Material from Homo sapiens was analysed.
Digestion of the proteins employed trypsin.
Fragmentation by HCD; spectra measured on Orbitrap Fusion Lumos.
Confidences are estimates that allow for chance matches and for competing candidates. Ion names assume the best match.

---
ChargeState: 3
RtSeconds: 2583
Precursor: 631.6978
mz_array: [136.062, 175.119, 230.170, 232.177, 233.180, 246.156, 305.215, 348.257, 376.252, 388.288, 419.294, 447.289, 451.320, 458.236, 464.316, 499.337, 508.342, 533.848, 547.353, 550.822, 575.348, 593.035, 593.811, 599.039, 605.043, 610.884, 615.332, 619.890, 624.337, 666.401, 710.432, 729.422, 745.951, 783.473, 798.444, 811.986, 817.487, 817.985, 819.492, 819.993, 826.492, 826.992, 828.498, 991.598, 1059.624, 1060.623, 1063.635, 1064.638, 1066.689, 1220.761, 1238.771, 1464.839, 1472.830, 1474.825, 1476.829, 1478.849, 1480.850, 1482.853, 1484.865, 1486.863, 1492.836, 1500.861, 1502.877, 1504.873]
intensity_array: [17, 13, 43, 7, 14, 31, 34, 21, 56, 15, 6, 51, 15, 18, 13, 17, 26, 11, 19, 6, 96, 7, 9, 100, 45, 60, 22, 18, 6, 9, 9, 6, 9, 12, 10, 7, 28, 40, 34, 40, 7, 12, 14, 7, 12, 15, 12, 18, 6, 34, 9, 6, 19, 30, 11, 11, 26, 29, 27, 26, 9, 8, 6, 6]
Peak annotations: 451.32 y1 +K(tmtpro), 508.34 y2 +G, 499.34 y4(2+) +GK(tmtpro), 376.25 b1 +(tmtpro)-A, 447.29 b2 +A, 575.35 b3 +Q, 729.42 b5 +PG, 1066.69 y5-98, 533.85 y5-98(2+), 1220.76 y7-98, 610.88 y7-98(2+), 710.43 y9-98(2+), 798.44 b6-98, 348.26 a1, 419.29 a2, 547.35 a3, 599.04 p-98(3+), 305.22 intact tag
Best hit: (tmtpro)-AAQPGS(ph)GK(tmtpro)GK(tmtpro)
Reliability: 99%
PTMs: a TMTpro tag on the N-terminus, phosphorylation on S6, a TMTpro tag on K8 and a TMTpro tag on K10
Elemental formula: C61[13C]21H141N16[15N]6O25P
Error: +0.7 ppm
Intensity explained: 43%
Bonds covered: 7 of 9
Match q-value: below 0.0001
Protein match: Lupus La protein (SSB, P05455)
Protein positions: 345-354
Precursor neutral mass: 1892.072 Da
Order not shown by the fragments: P4-G5, G7-K8